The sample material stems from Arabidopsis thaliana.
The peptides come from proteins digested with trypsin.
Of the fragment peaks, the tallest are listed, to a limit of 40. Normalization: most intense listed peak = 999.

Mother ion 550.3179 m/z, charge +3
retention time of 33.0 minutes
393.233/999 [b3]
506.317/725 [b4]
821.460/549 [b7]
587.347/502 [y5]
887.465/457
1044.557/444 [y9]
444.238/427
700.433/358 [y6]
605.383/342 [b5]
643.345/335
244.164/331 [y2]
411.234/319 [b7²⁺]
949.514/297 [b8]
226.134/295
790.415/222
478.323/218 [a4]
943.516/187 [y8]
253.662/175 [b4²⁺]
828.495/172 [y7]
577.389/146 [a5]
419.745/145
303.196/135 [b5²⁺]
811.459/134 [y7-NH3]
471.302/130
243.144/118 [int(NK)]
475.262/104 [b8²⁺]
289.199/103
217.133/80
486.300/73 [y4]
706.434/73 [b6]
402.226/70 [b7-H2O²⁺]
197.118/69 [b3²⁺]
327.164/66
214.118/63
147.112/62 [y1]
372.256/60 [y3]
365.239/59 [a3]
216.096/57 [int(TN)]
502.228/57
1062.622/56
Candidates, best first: {"RVHLVTDQLTNKPK": "probable, 90%"}
Modifications: none
Monoisotopic mass: 1647.9420 Da
Precursor error: -6.2 ppm
Intensity explained: 74%
Bond coverage: 11 of 13
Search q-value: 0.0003
Observed mass: 1647.932 Da